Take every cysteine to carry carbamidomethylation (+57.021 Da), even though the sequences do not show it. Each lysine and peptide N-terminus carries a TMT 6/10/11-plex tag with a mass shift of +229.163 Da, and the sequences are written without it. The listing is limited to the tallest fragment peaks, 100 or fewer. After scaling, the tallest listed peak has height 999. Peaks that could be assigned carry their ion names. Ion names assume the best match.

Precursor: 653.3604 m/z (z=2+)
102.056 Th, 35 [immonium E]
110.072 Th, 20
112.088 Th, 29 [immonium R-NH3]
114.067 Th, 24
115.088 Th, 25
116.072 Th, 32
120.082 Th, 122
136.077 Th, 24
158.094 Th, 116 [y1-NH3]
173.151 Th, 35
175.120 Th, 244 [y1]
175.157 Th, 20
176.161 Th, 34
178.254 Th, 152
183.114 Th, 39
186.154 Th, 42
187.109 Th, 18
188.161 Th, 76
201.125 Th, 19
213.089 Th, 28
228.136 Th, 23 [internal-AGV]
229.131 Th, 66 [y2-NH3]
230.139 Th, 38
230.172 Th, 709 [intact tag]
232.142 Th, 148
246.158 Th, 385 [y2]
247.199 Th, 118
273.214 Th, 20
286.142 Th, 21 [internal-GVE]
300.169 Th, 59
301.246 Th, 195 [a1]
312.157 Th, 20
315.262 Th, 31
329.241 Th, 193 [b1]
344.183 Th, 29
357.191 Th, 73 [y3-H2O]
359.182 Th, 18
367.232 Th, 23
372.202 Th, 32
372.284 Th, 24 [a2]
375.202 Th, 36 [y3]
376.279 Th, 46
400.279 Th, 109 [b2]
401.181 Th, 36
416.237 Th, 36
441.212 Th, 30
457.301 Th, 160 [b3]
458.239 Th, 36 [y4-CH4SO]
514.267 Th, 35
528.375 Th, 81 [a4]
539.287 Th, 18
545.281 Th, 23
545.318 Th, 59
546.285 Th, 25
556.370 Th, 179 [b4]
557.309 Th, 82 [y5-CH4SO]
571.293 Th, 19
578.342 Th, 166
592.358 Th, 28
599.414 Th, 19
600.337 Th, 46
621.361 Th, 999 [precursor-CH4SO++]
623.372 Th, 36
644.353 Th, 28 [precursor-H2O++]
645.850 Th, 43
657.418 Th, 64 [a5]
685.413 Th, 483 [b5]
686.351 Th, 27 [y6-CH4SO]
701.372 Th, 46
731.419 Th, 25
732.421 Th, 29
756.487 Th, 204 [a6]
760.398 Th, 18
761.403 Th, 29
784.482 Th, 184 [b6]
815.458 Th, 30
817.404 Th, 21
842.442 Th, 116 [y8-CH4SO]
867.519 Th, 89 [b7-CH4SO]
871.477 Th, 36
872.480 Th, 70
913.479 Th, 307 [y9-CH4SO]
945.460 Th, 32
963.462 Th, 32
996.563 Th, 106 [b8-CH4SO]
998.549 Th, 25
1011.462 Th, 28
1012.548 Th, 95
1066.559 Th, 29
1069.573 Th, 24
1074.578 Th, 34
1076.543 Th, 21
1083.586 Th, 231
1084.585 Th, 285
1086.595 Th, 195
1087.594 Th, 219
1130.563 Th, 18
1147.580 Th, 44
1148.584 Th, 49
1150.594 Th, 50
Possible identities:
1. VAGVEVM[Oxidation]EAR: 99%
Elemental formula: C52[13C]4H97N14[15N]O18S
Protein: Band 7 protein (Dhaf_0786, B8FWW4)
Species: Desulfitobacterium hafniense
Observed mass: 1304.706 Da

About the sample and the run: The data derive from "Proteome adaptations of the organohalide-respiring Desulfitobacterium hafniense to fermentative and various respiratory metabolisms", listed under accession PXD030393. The sample is from Desulfitobacterium hafniense DCB-2. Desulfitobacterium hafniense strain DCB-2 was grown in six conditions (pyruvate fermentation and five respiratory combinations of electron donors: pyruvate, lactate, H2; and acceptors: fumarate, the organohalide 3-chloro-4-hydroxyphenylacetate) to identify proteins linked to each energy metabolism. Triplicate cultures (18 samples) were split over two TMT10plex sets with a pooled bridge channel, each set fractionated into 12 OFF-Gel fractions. Enzyme used for proteolysis: trypsin. MS instrument: Orbitrap Fusion Lumos | fragmentation: HCD.